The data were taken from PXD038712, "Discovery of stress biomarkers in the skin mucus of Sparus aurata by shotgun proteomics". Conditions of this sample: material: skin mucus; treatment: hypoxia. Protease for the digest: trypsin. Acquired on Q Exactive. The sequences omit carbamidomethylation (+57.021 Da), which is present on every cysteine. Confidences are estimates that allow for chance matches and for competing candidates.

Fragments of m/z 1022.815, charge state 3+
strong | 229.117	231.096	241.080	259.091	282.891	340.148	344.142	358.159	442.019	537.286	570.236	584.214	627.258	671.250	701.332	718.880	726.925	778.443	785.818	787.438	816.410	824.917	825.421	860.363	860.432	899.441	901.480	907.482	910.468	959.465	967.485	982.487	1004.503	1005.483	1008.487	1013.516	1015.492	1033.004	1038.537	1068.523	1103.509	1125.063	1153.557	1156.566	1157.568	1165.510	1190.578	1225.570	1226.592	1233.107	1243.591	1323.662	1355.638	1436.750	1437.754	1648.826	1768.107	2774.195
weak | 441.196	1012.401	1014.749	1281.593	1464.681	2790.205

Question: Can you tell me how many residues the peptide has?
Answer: Number of residues: 29.

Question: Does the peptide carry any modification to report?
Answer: Modifications to report: none.

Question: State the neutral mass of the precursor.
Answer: It is 3065.423 Da, since (m/z − 1.00728) × 3 gives that value.

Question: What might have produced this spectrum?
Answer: EEVEDSELAMDVAPDLGIDHNATAVAAQR (confident, 99%)

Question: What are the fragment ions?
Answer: internal-EV 229.117 | a2 231.096 | b2-H2O 241.080 | b2 259.091 | b3-H2O 340.148 | internal-VED 344.142 | b3 358.159 | b5-H2O 584.214 | b6-H2O 671.250 | y14(2+) 718.880 | y8 787.438 | y16-NH3(2+) 816.410 | y16(2+) 824.917 | y16(2+)+i 825.421 | y17(2+) 860.432 | y9 901.480 | y19(2+) 967.485 | y20(2+) 1033.004 | y10 1038.537 | y21(2+) 1068.523 | y22(2+) 1125.063 | y11 1153.557 | y24(2+) 1233.107 | y13 1323.662 | y14 1436.750 | y14+i 1437.754 | y16 1648.826

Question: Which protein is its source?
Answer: Cleavage and polyadenylation specificity factor subunit 2 (CPSF2, A0A671TW40), residues 654 to 682.